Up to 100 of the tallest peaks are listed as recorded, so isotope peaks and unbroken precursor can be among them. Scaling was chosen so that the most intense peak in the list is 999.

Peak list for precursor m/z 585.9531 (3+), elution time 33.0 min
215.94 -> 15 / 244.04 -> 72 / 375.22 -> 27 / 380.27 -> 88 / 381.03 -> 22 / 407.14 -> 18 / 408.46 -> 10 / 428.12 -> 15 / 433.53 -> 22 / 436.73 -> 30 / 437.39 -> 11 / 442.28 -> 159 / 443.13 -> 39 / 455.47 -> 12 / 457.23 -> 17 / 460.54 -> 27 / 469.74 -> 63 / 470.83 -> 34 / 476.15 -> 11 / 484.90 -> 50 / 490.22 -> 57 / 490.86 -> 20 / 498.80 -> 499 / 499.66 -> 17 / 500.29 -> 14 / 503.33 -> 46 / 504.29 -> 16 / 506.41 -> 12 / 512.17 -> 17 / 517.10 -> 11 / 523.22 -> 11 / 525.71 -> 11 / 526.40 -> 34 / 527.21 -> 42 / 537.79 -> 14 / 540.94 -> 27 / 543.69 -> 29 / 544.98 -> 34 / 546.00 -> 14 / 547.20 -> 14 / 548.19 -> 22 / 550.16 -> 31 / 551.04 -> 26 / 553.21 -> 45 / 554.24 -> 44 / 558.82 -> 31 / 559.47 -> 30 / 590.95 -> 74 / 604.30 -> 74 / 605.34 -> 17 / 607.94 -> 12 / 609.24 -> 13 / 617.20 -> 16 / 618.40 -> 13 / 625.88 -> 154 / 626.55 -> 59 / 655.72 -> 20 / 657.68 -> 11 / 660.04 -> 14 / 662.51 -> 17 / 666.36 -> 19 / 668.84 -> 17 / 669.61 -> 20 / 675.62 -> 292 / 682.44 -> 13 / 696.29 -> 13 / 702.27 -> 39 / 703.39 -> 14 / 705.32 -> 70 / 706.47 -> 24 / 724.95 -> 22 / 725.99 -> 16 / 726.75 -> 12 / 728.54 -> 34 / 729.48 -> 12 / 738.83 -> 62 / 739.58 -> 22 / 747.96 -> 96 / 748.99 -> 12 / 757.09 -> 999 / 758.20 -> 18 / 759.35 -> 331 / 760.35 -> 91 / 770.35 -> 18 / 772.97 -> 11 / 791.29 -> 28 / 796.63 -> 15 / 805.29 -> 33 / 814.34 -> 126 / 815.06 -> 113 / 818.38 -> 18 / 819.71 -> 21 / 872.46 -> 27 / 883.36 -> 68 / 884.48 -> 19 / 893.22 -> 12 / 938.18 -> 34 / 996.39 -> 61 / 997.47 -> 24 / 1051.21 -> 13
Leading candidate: [Carbamidomethyl]-ADYVREM[Oxidation]LTTQAER [fairly confident, 85%]
Modified residues: carbamidomethylation on the N-terminus and oxidation on M7
Monoisotopic mass: 1754.8257 Da
Error: +6.7 ppm
Matched intensity: 40%
Backbone bonds with an ion: 9 of 13
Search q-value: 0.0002
Source protein: Myosin regulatory light chain 2, ventricular/cardiac muscle isoform (Myl2, P51667)
Location: 116-129
Taxon: Mus musculus
Precursor neutral mass: 1754.837 Da
Order taken from the database: R5-M7, A12-R14
Explained peaks:
375.22  y3
503.33  y4
604.30  y5
705.32  y6
625.88  y10++
675.62  y11++
757.09  y12++
814.34  y13++
244.04  b2
469.74  b7++
526.40  b8++
747.96  y12-H2O++
504.29  y4 13C
605.34  y5 13C
706.47  y6 13C

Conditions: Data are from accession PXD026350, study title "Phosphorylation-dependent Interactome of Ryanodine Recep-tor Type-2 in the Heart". Sample origin: Mus musculus. The protease used was trypsin. Setup: LTQ Orbitrap Discovery, CID. MS2 resolution: low (0.5 m/z tolerance).